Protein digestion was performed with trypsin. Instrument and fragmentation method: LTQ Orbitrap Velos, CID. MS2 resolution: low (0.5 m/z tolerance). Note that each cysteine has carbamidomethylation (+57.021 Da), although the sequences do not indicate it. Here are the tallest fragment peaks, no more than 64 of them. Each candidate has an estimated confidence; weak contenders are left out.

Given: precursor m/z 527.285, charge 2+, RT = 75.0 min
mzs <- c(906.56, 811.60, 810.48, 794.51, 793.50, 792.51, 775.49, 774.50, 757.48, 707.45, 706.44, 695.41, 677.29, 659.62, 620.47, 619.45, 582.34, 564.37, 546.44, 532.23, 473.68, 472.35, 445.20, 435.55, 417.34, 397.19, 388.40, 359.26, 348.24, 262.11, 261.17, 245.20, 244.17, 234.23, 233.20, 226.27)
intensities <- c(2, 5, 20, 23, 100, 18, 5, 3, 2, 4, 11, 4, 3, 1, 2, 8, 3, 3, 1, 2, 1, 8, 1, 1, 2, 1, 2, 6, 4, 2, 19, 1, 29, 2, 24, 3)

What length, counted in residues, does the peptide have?
9 residues.

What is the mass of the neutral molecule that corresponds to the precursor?
Multiplying (m/z − 1.00728) by 2 gives a neutral mass of 1052.555 Da.

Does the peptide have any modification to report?
Modifications to report: none.

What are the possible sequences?
  FLSSFIDPK [secure]

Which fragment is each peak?
793.50 (y7); 244.17 (y2); 233.20 (a2); 794.51 (y7 isotope); 810.48 (b7); 261.17 (b2); 792.51 (b7-H2O); 706.44 (y6); 472.35 (y4); 619.45 (y5); 359.26 (y3); 775.49 (y7-H2O); 811.60 (b7 isotope); 695.41 (b6); 348.24 (b3); 707.45 (y6 isotope); 677.29 (b6-H2O); 582.34 (b5); 564.37 (b5-H2O); 226.27 (y2-H2O); 388.40 (y7-H2O++); 906.56 (y8); 620.47 (y5 isotope)

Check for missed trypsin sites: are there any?
It has none.